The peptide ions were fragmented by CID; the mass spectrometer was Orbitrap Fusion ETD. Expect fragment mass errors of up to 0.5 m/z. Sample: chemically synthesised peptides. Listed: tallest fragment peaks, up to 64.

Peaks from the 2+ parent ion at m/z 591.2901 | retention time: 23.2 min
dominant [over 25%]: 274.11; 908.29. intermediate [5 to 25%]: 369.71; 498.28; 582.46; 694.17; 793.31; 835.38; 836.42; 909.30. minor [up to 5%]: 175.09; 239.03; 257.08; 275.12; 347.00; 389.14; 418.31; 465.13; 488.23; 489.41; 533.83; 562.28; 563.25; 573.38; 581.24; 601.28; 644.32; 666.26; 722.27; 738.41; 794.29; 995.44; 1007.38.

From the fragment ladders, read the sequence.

The neutral mass of the precursor (m/z 591.2901, 2+) is 1180.566 Da.

The y series goes from the C-terminus, and its starting value is water plus a proton (19.018):
y1 175.09: +156.07 = R
y2 274.11: +99.02 = V
y3 389.14: +115.03 = D
y4 488.23: +99.09 = V
y5 601.28: +113.05 = L/I
y6 738.41: +137.13 = H
y7 835.38: +96.97 = P
y8 995.44: +160.06 = C(+57.02)
Step from the final y ion to the whole peptide (MH+): 186.13 = a gap consistent with W, or A + D, or E + G, or S + V

b series (read from the N-terminus; start 1.007, a proton):
b? 347.00: +345.99 = a gap consistent with C(+57.02) + W
b? 581.24: +234.24 = a gap consistent with A + Y, or F + S, or H + P, or M(+15.99) + S
b? 694.17: +112.93 = L/I
b? 793.31: +99.14 = V
b? 908.29: +114.98 = D
b? 1007.38: +99.09 = V
Last b ion to whole peptide (MH+, less water): 156.18 = R

Result: <gap 186.13>C[+57.0215]PHLVDVR, incomplete where a mass is shown. Any L could be I.

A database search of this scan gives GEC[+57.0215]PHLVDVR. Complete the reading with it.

186.13: GE, 186.064 by calculation
The whole peptide comes to 1180.566 Da, against 1180.566 measured.

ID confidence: 99%
Annotation:
mz,ion
175.09,y1
257.08,y2-NH3
274.11,y2
347.00,b3
369.71,y6 2+
389.14,y3
418.31,y7 2+
488.23,y4
489.41,y4 13C
498.28,y8 2+
581.24,b5
601.28,y5
694.17,b6
738.41,y6
793.31,b7
794.29,b7 13C
835.38,y7
836.42,y7 13C
908.29,b8
909.30,b8 13C
995.44,y8
1007.38,b9